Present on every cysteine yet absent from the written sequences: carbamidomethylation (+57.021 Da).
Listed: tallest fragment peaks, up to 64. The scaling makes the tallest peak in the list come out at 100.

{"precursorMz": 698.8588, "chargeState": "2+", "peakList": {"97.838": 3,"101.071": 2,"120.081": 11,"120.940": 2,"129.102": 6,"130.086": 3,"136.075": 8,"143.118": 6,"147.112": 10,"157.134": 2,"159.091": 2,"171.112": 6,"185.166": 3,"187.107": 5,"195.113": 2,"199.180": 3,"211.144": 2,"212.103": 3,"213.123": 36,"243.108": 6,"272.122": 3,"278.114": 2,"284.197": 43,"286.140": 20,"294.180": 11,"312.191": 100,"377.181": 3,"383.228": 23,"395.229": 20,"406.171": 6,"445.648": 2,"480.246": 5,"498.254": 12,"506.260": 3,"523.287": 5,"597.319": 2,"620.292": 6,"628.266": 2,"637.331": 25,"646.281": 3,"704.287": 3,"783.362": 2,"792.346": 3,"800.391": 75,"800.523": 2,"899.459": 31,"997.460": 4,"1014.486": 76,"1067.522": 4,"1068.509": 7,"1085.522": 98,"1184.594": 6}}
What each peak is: b3 = 312.191; y9 = 1085.522; y8 = 1014.486; y6 = 800.391; a3 = 284.197; b2 = 213.123; y7 = 899.459; y5 = 637.331; b4 = 383.228; int. VAD = 286.140; y3 = 395.229; b5 = 498.254; immonium F = 120.081; y2 = 294.180; y1 = 147.112; immonium Y = 136.075; y1-H2O = 129.102; int. NQ = 243.108; int. AV-CO = 143.118; y10 = 1184.594; int. YNQ = 406.171; int. AV = 171.112; b5-H2O = 480.246; y4 = 523.287; y9-H2O = 1067.522; y8-NH3 = 997.460; y4-NH3 = 506.260; int. VYN = 377.181; y1-NH3 = 130.086; immonium Q = 101.071; y6-NH3 = 783.362; b6 = 597.319; b2-H2O = 195.113; int. YN = 278.114
Possible identities:
* [Formyl]-LAVADVYNQTFK [good]
Mods: formylation on the N-terminus
Theoretical neutral mass: 1395.7034 Da
Cleavages seen: 10 of 11
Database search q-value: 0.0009
Order taken from the database: L1-A2

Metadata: The sample analysed here came from Flavobacterium johnsoniae. Recorded for this sample: strain: CJ1827 (streptomycin-resistant derivative of ATCC 17061); material: cell lysate; medium: Casitone Yeast Extract (CYE); extract: anti-GFP co-immunoprecipitation after DSSO cross-linking. The protein sample was treated with trypsin for digestion. Acquisition was done on Q Exactive Plus. Processing: isotope clusters collapsed and converted to charge 1; other peaks left as measured.